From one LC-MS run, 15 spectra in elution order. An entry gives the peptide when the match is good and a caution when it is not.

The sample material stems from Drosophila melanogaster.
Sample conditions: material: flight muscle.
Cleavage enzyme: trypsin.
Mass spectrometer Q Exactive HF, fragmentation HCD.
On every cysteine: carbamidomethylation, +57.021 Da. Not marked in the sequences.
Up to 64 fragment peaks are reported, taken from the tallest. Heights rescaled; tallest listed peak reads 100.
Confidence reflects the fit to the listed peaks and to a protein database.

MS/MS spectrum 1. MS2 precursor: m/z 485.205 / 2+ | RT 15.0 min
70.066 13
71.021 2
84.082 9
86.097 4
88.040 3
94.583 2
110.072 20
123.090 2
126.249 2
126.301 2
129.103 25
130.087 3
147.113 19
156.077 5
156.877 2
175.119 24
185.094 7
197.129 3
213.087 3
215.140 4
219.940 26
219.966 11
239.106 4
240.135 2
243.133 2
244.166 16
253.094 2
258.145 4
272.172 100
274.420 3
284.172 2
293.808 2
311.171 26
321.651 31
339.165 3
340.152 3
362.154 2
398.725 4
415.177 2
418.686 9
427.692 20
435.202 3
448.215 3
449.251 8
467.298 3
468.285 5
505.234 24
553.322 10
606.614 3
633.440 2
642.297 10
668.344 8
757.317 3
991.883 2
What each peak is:
- y1 +R, 175.119
- y4 +GTD, 448.215
- y5 +G, 505.234
- y6 +H, 642.297
- y6++, 321.651
- y7 +D, 757.317
- y8++ +P, 427.692
- b2 +DP, 213.087
- y8-H2O++, 418.686
- a1, 88.040
- a2, 185.094
- immonium P, 70.066
- immonium H, 110.072
Possible sequences: {"DPDHGGTDR": "95%"}

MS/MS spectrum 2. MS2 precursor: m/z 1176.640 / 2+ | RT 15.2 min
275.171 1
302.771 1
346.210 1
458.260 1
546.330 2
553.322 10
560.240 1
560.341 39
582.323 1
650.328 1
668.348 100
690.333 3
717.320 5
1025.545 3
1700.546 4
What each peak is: none made
Possible sequences: unidentified

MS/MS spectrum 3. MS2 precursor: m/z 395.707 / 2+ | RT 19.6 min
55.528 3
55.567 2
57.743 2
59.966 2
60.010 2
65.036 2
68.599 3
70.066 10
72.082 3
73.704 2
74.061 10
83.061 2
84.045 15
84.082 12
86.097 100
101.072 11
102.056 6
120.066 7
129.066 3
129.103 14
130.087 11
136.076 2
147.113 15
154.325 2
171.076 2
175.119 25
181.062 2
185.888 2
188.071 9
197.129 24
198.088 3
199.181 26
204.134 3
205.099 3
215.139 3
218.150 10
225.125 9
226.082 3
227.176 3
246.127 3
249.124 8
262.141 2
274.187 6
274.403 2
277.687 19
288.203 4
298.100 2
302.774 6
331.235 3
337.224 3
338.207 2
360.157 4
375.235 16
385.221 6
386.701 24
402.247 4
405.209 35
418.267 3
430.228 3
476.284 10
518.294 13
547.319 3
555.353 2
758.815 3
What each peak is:
- y1 +R, 175.119
- y2 +L, 288.203
- y3 +S, 375.235
- y4 +T, 476.284
- y5 +A, 547.319
- b2-H2O, 226.082
- b3-NH3, 298.100
- a1, 101.072
- prec-H2O++, 386.701
- immonium T, 74.061
- immonium Q-NH3, 84.045
- immonium L/I, 86.097
Possible sequences: {"QDATSLR": "85%"}

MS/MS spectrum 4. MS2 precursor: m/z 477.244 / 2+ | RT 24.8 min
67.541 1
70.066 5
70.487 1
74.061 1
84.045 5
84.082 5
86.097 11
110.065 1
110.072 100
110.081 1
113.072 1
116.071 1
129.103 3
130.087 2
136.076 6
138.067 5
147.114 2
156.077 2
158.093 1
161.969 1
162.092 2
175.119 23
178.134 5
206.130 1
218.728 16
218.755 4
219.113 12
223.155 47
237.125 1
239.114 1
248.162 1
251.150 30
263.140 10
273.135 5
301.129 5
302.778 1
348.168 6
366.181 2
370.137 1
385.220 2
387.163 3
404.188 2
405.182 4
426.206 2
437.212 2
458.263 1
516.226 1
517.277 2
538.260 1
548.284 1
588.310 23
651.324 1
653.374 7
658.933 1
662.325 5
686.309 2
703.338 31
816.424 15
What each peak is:
- y1 +R, 175.119
- y3 +ND, 404.188
- y4 +L, 517.277
- y5 +A, 588.310
- y6 +D, 703.338
- y7 +L, 816.424
- b2 +HL, 251.150
- b3 +D, 366.181
- b4 +A, 437.212
- b4++, 219.113
- y1-NH3, 158.093
- y3-NH3, 387.163
- y6-NH3, 686.309
- b3-H2O, 348.168
- a2, 223.155
- immonium L/I, 86.097
- immonium H, 110.072
Possible sequences: {"HLDALNDR": "99%"}

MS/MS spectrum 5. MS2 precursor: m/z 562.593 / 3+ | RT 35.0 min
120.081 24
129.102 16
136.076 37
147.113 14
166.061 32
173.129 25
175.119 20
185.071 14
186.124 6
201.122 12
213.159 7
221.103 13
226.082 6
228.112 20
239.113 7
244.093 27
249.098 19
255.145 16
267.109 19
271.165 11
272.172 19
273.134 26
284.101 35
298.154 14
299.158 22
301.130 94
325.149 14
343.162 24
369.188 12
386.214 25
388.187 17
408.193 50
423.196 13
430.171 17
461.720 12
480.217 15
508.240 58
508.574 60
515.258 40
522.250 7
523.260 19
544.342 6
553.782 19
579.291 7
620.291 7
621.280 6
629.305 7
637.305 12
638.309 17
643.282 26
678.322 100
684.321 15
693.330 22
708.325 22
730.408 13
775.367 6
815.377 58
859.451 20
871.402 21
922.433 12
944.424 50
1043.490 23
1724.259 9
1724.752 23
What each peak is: none made
Possible sequences: unassigned

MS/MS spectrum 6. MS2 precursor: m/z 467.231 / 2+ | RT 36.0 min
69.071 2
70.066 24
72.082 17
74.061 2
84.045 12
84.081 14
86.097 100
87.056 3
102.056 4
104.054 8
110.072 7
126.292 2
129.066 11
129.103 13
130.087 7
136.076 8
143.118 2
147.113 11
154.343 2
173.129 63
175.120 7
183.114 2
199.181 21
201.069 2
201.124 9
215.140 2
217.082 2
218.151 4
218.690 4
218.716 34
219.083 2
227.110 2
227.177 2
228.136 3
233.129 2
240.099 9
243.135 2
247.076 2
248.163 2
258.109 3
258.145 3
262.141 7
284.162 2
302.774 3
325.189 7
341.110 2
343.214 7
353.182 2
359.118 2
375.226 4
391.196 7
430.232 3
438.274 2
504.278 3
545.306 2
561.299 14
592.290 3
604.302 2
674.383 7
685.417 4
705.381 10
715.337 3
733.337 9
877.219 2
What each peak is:
- y1 +K, 147.113
- y2 +D, 262.141
- y3 +L, 375.226
- y5 +ND, 604.302
- y6 +E, 733.337
- b2 +SL, 201.124
- y1-H2O, 129.103
- y1-NH3, 130.087
- y6-H2O, 715.337
- b2-H2O, 183.114
- a2, 173.129
- internal LE-CO, 215.140
- internal LE, 243.135
- internal END-H2O, 341.110
- internal END, 359.118
- immonium E-H2O, 84.045
- immonium K-NH3, 84.081
- immonium L/I, 86.097
- immonium N, 87.056
- immonium E, 102.056
Possible sequences: {"SLENDLDK": "95%"}

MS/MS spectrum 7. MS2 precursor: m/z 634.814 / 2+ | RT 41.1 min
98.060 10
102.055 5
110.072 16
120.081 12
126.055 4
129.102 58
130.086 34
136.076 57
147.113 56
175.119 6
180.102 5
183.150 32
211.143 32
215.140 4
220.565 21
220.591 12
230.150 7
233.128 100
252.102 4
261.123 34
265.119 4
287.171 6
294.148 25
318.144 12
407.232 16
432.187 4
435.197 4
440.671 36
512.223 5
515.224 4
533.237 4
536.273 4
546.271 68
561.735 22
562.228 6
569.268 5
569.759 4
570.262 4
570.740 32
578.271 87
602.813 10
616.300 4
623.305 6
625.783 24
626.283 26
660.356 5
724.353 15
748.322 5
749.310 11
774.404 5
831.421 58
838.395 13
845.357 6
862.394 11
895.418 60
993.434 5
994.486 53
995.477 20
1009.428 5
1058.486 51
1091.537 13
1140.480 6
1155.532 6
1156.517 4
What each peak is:
- y1 +K, 147.113
- y2 +M[Oxidation], 294.148
- y3 +L, 407.232
- y4 +E, 536.273
- y5 +S, 623.305
- y6 +T, 724.353
- y7 +N, 838.395
- y8 +G, 895.418
- y9 +Y, 1058.486
- y10 +P, 1155.532
- y10++, 578.271
- b2 +IP, 211.143
- b8, 862.394
- y1-H2O, 129.102
- y1-NH3, 130.086
- y2-CH4SO, 230.150
- y6-CH4SO, 660.356
- y7-CH4SO, 774.404
- y8-CH4SO, 831.421
- y9-CH4SO, 994.486
- y10-CH4SO, 1091.537
- y10-CH4SO++, 546.271
- y10-H2O++, 569.268
- y10-NH3++, 569.759
- a2, 183.150
- prec-CH4SO++, 602.813
- internal PY-CO, 233.128
- internal PY, 261.123
- internal PYG, 318.144
- internal PYGN, 432.187
- internal PYGNT, 533.237
- immonium E, 102.055
- immonium Y, 136.076
- y10-NH3++ isotope, 570.262
Possible sequences: {"IPYGNTSELM[Oxidation]K": "99%"}

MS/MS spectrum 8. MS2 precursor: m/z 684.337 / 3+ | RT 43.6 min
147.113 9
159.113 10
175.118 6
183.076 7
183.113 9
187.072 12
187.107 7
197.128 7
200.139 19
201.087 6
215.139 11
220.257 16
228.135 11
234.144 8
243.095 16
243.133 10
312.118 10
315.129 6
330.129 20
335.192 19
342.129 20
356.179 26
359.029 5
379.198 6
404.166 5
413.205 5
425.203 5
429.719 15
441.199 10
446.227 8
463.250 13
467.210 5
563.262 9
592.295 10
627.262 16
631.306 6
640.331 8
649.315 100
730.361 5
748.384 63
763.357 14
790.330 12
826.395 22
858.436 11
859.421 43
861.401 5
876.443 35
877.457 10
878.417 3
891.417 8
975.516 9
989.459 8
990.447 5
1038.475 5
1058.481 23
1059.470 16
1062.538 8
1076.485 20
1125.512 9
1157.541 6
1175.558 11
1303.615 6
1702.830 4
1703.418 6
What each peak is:
- y1 +K, 147.113
- y2 +S, 234.144
- y3 +T, 335.192
- y4 +Q, 463.250
- y5 +E, 592.295
- y6 +G, 649.315
- y7 +V, 748.384
- y8 +Q, 876.443
- y9 +V, 975.516
- y10 +S, 1062.538
- b2 +AK, 200.139
- b6, 640.331
- b8 +GE, 826.395
- b9 +Y, 989.459
- b10 +S, 1076.485
- b11 +V, 1175.558
- b12 +Q, 1303.615
- b14++ +VG, 730.361
- y4-NH3, 446.227
- y6-H2O, 631.306
- y8-H2O, 858.436
- y8-NH3, 859.421
- y8-H2O++, 429.719
- b2-NH3, 183.113
- b10-H2O, 1058.481
- b10-NH3, 1059.470
- b11-H2O, 1157.541
- internal SV-CO, 159.113
- internal GE, 187.072
- internal SV, 187.107
- internal VQ, 228.135
- internal GEQ, 315.129
- internal PED, 342.129
- internal PEDV, 441.199
- internal PEDVGE, 627.262
Possible sequences: {"AKPEDVGEYSVQVGEQTSK": "99%"}

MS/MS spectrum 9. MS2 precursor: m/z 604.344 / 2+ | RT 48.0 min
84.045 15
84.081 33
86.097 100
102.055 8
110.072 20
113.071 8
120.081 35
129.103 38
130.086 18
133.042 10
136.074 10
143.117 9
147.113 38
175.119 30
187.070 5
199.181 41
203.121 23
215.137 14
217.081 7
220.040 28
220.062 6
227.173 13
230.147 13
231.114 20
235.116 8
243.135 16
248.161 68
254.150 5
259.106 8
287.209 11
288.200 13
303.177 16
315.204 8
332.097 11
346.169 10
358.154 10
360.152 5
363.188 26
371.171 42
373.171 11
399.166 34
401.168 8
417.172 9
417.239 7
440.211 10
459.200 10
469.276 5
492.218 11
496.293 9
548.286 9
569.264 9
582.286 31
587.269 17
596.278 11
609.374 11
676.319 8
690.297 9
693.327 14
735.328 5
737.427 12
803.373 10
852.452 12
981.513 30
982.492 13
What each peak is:
- y1 +R, 175.119
- y2 +L, 288.200
- y4 +AH, 496.293
- y5 +L, 609.374
- y6 +Q, 737.427
- y7 +D, 852.452
- y8 +E, 981.513
- b2 +LI, 227.173
- b5-NH3, 582.286
- a2, 199.181
- internal IED, 358.154
- immonium L/I, 86.097
- immonium E, 102.055
- immonium H, 110.072
Possible sequences: {"LIEDQLAHLR": "99%"}

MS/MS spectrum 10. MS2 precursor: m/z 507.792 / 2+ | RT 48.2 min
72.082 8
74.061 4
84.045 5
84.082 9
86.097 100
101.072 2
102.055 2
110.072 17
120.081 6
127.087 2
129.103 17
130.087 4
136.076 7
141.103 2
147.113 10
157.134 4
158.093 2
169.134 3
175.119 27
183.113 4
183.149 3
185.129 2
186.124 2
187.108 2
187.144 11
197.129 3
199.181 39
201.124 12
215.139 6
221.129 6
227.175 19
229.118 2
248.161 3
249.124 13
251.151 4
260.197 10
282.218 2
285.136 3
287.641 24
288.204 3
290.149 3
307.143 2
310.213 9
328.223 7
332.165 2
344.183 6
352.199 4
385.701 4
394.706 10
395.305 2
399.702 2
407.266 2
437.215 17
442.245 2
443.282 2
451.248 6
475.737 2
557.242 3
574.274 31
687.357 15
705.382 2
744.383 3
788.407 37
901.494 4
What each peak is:
- y1 +R, 175.119
- y2 +D, 290.149
- y3 +F, 437.215
- y4 +H, 574.274
- y4++, 287.641
- y5 +L, 687.357
- y5++, 344.183
- y6 +T, 788.407
- y6++, 394.706
- y7 +L, 901.494
- y7++, 451.248
- b2 +LL, 227.175
- b3 +T, 328.223
- y1-NH3, 158.093
- y4-NH3, 557.242
- y6-H2O++, 385.701
- y7-H2O++, 442.245
- b3-H2O, 310.213
- a2, 199.181
- internal LT-CO, 187.144
- internal LT-H2O, 197.129
- internal LT, 215.139
- internal LH, 251.151
- internal HF, 285.136
- internal TLH, 352.199
- immonium T, 74.061
- immonium L/I, 86.097
- immonium H, 110.072
- immonium F, 120.081
Possible sequences: {"LLTLHFDR": "99%"}

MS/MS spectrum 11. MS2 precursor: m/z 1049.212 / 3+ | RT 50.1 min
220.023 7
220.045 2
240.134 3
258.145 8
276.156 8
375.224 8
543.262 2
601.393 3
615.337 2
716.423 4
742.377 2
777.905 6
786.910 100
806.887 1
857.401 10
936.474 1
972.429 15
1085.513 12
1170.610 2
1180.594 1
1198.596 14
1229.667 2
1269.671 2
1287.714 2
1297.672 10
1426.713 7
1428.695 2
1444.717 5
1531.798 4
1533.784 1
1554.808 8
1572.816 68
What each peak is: none made
Possible sequences: no reliable match

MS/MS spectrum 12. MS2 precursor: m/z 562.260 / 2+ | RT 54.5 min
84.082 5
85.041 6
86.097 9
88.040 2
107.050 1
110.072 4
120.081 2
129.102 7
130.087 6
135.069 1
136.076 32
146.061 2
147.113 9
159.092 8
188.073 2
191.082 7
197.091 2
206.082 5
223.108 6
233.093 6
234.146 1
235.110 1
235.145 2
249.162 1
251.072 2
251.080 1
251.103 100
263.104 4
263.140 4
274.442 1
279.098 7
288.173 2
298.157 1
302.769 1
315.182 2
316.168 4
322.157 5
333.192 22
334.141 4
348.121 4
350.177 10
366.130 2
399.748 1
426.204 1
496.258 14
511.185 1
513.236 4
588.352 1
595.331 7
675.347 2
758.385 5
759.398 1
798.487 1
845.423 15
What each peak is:
- y1 +K, 147.113
- y2 +W, 333.192
- y3 +Y, 496.258
- y4 +V, 595.331
- y5 +Y, 758.385
- y6 +S, 845.423
- b2 +DY, 279.098
- b3 +S, 366.130
- y1-H2O, 129.102
- y1-NH3, 130.087
- y2-H2O, 315.182
- y2-NH3, 316.168
- b3-H2O, 348.121
- b4-H2O, 511.185
- a1, 88.040
- a2, 251.103
- internal YV-CO, 235.145
- internal YV, 263.140
- internal YVY, 426.204
- internal YSYV, 513.236
- immonium K-NH3, 84.082
- immonium Y, 136.076
- immonium W, 159.092
Possible sequences: {"DYSYVYWK": "99%"}

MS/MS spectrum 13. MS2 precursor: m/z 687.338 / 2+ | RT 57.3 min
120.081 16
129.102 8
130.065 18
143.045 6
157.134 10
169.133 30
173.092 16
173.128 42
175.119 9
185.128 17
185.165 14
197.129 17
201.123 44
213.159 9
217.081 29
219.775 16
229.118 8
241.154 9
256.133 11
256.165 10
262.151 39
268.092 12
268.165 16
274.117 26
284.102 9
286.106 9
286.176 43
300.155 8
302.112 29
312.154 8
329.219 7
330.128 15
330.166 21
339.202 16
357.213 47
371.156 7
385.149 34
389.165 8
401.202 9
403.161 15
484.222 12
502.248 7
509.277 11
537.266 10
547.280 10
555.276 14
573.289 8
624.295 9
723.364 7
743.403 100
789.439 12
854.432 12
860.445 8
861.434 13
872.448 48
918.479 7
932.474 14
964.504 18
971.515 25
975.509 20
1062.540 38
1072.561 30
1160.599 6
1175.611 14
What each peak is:
- y1 +R, 175.119
- y2 +S, 262.151
- y5 +GLD, 547.280
- y7 +PV, 743.403
- y8 +E, 872.448
- y9 +V, 971.515
- y10 +T, 1072.561
- b2 +DW, 302.112
- b3 +T, 403.161
- y8-H2O, 854.432
- b2-H2O, 284.102
- b3-H2O, 385.149
- b4-H2O, 484.222
- a2, 274.117
- internal TVE-H2O, 312.154
- internal TVE, 330.166
Possible sequences: {"DWTVEPVGLDSR": "99%"}

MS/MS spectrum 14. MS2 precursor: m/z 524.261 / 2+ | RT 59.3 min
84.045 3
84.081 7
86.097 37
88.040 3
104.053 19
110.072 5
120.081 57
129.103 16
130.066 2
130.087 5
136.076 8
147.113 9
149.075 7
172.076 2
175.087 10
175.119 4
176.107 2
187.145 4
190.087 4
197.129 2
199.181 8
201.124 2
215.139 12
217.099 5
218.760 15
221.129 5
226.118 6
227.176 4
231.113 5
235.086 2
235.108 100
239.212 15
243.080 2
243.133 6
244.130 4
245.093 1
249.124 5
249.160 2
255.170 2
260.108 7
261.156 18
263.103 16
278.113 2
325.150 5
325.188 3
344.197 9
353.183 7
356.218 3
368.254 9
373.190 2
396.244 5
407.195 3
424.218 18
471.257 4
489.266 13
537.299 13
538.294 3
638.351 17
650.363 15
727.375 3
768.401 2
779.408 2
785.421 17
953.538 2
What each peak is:
- y1 +K, 147.113
- y2 +N, 261.156
- y3 +Y, 424.218
- y4 +L, 537.299
- y5 +T, 638.351
- y6 +F, 785.421
- b2 +DF, 263.103
- y1-H2O, 129.103
- y1-NH3, 130.087
- y2-NH3, 244.130
- y3-NH3, 407.195
- y6-NH3, 768.401
- b2-H2O, 245.093
- a1, 88.040
- a2, 235.108
- internal TL-CO, 187.145
- internal TL-H2O, 197.129
- internal TL, 215.139
- internal FT-CO, 221.129
- internal FT-H2O, 231.113
- internal FT, 249.124
- internal YN, 278.113
- immonium K-NH3, 84.081
- immonium L/I, 86.097
- immonium F, 120.081
- immonium Y, 136.076
Possible sequences: {"DFFTLYNK": "99%"}
Probably co-isolated: MQLLEIITHPGTSK (3+, m/z 523.29): b2 260.108, b3 373.190, y5 489.266, y7 727.375, y9 953.538

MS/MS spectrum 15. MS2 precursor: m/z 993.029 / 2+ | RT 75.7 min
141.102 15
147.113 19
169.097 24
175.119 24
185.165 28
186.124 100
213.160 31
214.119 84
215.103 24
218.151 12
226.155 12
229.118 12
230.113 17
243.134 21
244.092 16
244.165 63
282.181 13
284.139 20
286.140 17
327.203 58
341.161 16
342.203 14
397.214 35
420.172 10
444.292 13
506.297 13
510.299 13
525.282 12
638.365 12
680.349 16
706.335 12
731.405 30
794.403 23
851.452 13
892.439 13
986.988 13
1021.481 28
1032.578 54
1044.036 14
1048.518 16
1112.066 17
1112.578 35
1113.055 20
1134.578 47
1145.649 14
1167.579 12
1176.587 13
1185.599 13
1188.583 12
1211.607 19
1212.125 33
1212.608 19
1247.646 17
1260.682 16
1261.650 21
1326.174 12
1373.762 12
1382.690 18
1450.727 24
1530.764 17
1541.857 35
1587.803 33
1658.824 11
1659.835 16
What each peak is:
- y1 +K, 147.113
- y2 +A, 218.151
- y6, 680.349
- y10, 1032.578
- y11 +L, 1145.649
- y12 +D, 1260.682
- y13 +L, 1373.762
- y15 +PA, 1541.857
- b2 +VD, 215.103
Possible sequences: {"VDTQPALDLPGVVAYLDAK": "90%"}
Probably co-isolated: NVLAGPWLIEDDTAFVPK (2+, m/z 993.02): b2 214.119, y2 244.165, b3 327.203, y8 892.439, y9 1021.481, y11 1247.646, y14 1587.803